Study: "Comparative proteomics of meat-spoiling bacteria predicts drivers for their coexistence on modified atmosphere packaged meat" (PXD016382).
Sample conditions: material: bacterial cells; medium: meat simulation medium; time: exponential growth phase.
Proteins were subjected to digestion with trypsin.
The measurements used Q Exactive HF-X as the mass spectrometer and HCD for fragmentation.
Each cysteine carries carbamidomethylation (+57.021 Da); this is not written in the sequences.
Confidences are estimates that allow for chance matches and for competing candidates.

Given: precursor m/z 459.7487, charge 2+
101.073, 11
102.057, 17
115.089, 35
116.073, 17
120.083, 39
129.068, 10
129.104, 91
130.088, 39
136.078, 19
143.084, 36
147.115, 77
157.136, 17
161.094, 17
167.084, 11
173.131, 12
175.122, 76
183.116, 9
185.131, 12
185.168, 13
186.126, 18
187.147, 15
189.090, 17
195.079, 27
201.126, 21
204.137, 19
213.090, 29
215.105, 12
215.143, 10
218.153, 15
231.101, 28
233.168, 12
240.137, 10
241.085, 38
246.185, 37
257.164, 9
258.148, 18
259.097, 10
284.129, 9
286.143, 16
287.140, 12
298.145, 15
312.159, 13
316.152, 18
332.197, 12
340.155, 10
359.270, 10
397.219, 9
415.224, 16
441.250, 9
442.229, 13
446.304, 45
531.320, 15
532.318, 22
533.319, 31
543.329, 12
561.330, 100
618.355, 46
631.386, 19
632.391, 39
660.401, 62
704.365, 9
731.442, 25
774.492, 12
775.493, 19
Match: EEVDSLVK - firm, 99%
Formula: C39H67N9O16
Theoretical neutral mass: 917.4706 Da
Precursor mass error: +13.3 ppm
Explained intensity: 41%
Bonds covered: 6 of 7
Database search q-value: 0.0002
Protein match: Cysteine desulfurase (sufS, A0A1D2JWC2)
Position in protein: 389-396
Taxon: Brochothrix thermosphacta
Identified fragments:
101.073, 11 [?]
102.057, 17 [a(1)]
115.089, 35 [?]
116.073, 17 [?]
120.083, 39 [?]
129.068, 10 [?]
129.104, 91 [y(1)-H2O]
130.088, 39 [y(1)-NH3]
136.078, 19 [?]
143.084, 36 [?]
147.115, 77 [y(1)]
157.136, 17 [?]
161.094, 17 [?]
167.084, 11 [?]
173.131, 12 [?]
175.122, 76 [?]
183.116, 9 [?]
185.131, 12 [?]
185.168, 13 [?]
186.126, 18 [?]
187.147, 15 [?]
189.090, 17 [?]
195.079, 27 [?]
201.126, 21 [?]
204.137, 19 [?]
213.090, 29 [?]
215.105, 12 [?]
215.143, 10 [y(4)-NH3++]
218.153, 15 [?]
231.101, 28 [a(2)]
233.168, 12 [?]
240.137, 10 [?]
241.085, 38 [b(2)-H2O]
246.185, 37 [y(2)]
257.164, 9 [?]
258.148, 18 [?]
259.097, 10 [b(2)]
284.129, 9 [?]
286.143, 16 [?]
287.140, 12 [?]
298.145, 15 [DSL-H2O internal]
312.159, 13 [?]
316.152, 18 [DSL internal]
332.197, 12 [?]
340.155, 10 [b(3)-H2O]
359.270, 10 [y(3)]
397.219, 9 [?]
415.224, 16 [VDSL internal]
441.250, 9 [?]
442.229, 13 [?]
446.304, 45 [y(4)]
531.320, 15 [?]
532.318, 22 [?]
533.319, 31 [?]
543.329, 12 [?]
561.330, 100 [y(5)]
618.355, 46 [?]
631.386, 19 [?]
632.391, 39 [?]
660.401, 62 [y(6)]
704.365, 9 [?]
731.442, 25 [?]
774.492, 12 [?]
775.493, 19 [?]